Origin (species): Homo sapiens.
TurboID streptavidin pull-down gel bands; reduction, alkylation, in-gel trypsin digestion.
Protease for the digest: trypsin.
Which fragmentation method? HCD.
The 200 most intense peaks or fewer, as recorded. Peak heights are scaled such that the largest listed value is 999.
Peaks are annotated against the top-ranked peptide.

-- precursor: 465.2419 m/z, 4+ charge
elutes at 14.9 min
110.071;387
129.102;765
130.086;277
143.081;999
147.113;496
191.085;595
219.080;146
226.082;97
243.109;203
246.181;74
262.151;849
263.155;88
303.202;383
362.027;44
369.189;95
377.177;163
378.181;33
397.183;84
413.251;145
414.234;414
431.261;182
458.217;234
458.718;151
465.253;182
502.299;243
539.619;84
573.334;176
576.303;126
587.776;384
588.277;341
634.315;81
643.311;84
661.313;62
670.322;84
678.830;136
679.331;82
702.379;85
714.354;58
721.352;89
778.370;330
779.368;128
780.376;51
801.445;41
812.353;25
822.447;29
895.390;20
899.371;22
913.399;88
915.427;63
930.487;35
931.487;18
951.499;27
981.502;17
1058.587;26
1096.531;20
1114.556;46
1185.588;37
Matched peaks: y1+ = 147.113, y2+ = 246.181, y3+ = 303.202, y4+ = 431.261, y5+ = 502.299, y6+ = 573.334, y7+ = 702.379, y8+ = 801.445, y9+ = 930.487, y10+ = 1058.587, b2+ = 243.109, b10++ = 643.311, b11++ = 678.830, b12++ = 714.354, y1-H2O+ = 129.102, y1-NH3+ = 130.086, y4-H2O+ = 413.251, y4-NH3+ = 414.234, b2-NH3+ = 226.082, b11-NH3++ = 670.322, int(AA) = 143.081, H immonium = 110.071, b11++ isotope = 679.331, y9+ isotope = 931.487
ID: NQYEKHKEVEAAQGVK, 0.99
Matched intensity: 54%